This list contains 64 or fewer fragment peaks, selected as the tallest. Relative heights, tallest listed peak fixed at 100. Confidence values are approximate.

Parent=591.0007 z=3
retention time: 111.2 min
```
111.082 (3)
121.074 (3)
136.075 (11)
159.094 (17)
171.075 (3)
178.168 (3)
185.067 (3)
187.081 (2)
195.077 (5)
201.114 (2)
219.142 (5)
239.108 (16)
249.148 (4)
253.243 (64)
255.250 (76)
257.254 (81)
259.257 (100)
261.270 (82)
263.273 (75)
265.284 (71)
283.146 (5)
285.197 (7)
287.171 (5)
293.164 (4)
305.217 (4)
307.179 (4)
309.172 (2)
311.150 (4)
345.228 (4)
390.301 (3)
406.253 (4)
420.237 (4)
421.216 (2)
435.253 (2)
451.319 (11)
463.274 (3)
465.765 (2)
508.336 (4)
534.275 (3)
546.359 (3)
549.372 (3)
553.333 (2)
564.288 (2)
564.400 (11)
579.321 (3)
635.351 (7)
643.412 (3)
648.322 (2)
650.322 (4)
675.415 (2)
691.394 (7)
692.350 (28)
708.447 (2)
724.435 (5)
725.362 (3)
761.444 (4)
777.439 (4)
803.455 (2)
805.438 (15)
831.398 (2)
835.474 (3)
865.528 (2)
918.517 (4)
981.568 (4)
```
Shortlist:
#1 [+304.2071]-DNTGILEC[+57.0215]IK[+304.2071] | 90%
Molecular formula: C64[13C]14H133N15[15N]4O24S | Theoretical neutral mass: 1769.9843 Da | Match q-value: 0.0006 | Measured neutral mass: 1769.980 Da | Stretches of unproven order: T3-G4
Identified fragments:
```
111.082 (3) ?
121.074 (3) ?
136.075 (11) ?
159.094 (17) ?
171.075 (3) ?
178.168 (3) ?
185.067 (3) ?
187.081 (2) ?
195.077 (5) ?
201.114 (2) ?
219.142 (5) ?
239.108 (16) ?
249.148 (4) ?
253.243 (64) ?
255.250 (76) ?
257.254 (81) ?
259.257 (100) ?
261.270 (82) ?
263.273 (75) ?
265.284 (71) ?
283.146 (5) ?
285.197 (7) ?
287.171 (5) ?
293.164 (4) ?
305.217 (4) ?
307.179 (4) ?
309.172 (2) ?
311.150 (4) ?
345.228 (4) ?
390.301 (3) ?
406.253 (4) ?
420.237 (4) b1
421.216 (2) ?
435.253 (2) ?
451.319 (11) y1
463.274 (3) ?
465.765 (2) ?
508.336 (4) ?
534.275 (3) b2
546.359 (3) ?
549.372 (3) ?
553.333 (2) ?
564.288 (2) ?
564.400 (11) y2
579.321 (3) ?
635.351 (7) ?
643.412 (3) ?
648.322 (2) ?
650.322 (4) ?
675.415 (2) ?
691.394 (7) ?
692.350 (28) b4
708.447 (2) ?
724.435 (5) y3
725.362 (3) ?
761.444 (4) ?
777.439 (4) a5
803.455 (2) ?
805.438 (15) b5
831.398 (2) ?
835.474 (3) y4-H2O
865.528 (2) ?
918.517 (4) b6
981.568 (4) ?
```

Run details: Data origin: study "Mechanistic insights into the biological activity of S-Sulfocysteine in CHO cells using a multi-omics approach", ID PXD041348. The sample was prepared from Cricetulus griseus. Sample conditions: run type: fraction series; strain: CHO-K1 GS; material: cells; extract: tryptic peptides, high pH reversed-phase fraction; fraction: fraction 3. Cleaved with trypsin. Measurements were performed with timsTOF Pro as the instrument.